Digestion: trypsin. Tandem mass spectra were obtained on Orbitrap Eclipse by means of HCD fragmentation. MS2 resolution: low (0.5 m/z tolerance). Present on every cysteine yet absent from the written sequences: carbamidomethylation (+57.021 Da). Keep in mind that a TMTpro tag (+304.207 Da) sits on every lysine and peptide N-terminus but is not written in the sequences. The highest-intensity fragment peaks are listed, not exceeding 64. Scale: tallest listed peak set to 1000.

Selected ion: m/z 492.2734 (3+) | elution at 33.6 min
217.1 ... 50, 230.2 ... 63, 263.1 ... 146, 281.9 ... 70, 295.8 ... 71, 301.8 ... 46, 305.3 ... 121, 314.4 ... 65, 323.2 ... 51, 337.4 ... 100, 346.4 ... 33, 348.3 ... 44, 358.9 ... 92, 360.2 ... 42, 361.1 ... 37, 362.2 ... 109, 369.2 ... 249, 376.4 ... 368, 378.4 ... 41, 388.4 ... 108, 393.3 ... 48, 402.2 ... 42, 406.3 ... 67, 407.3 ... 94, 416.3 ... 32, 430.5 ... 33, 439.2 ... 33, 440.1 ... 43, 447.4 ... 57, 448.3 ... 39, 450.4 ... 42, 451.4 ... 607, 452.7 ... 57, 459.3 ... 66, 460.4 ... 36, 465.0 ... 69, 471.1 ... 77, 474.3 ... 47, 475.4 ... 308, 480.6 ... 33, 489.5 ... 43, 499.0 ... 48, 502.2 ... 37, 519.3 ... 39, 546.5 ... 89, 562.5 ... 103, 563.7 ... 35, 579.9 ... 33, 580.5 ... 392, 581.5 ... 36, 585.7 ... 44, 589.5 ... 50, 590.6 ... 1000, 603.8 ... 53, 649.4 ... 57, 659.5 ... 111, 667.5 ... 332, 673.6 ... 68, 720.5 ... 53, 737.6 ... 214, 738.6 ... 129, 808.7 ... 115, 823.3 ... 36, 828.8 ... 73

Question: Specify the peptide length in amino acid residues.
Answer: Length: 8 residues.

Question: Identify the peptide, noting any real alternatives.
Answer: AVDM(+15.99)ASEK 99%

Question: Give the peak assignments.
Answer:
* 451.4 = y1
* 580.5 = y2
* 667.5 = y3
* 376.4 = b1
* 475.4 = b2
* 590.6 = b3
* 737.6 = b4
* 369.2 = b4++
* 808.7 = b5
* 447.4 = a2
* 562.5 = a3 or y2-H2O
* 581.5 = y2 isotope

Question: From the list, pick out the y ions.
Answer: y1, y2 and y3.

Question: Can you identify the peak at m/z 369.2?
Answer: m/z: 369.2 | Ion: b4++ | Description: the first 4 residues (AVDM), charge 2+

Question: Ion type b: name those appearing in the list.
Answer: b1, b2, b3, b4 and b5.